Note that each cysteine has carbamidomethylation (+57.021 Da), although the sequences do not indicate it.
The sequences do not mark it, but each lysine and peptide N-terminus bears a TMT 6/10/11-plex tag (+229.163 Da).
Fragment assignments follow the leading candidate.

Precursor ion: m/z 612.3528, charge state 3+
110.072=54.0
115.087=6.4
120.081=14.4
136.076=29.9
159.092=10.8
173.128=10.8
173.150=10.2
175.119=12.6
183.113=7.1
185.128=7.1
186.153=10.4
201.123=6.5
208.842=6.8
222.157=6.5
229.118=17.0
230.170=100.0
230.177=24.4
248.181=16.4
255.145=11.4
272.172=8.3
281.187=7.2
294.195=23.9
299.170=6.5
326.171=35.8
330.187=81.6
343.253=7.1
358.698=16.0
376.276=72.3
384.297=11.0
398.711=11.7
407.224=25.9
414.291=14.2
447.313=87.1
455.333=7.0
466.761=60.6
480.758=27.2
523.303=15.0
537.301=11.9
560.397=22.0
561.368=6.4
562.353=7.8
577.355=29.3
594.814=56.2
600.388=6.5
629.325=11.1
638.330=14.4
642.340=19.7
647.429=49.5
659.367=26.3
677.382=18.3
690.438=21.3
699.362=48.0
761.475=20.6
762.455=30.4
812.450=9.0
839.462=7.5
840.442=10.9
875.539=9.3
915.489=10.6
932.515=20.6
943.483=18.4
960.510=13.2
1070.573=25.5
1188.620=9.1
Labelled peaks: 376.276 y1, 447.313 y2, 560.397 y3, 647.429 y4, 762.455 y5, 875.539 y6, 659.367 b4, 330.187 b4++, 358.698 b5++, 407.224 b6++, 960.510 b7, 480.758 b7++, 537.301 b8++, 1188.620 b9, 594.814 b9++, 638.330 b10++, 642.340 b4-NH3, 699.362 b5-NH3, 398.711 b6-NH3++, 943.483 b7-NH3, 629.325 b10-H2O++, 932.515 a7, 173.128 internal-SL-CO, 183.113 internal-SL-H2O, 185.128 internal-LA, 201.123 internal-SL, 229.118 internal-LD, 120.081 immonium F, 230.170 whole tag
Best hit: TRGDGPFLDSLAK (almost certain, 99%)
Elemental formula: C76[13C]8H137N19[15N]2O24
Bond coverage: 9 of 12
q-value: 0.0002
Protein's organism: Homo sapiens

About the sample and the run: Sampled organism(s): Homo sapiens. Sample conditions: run type: fraction series; material: cells; fraction: 5. The protein sample was treated with trypsin for digestion. Run on Q Exactive HF, fragmented with HCD.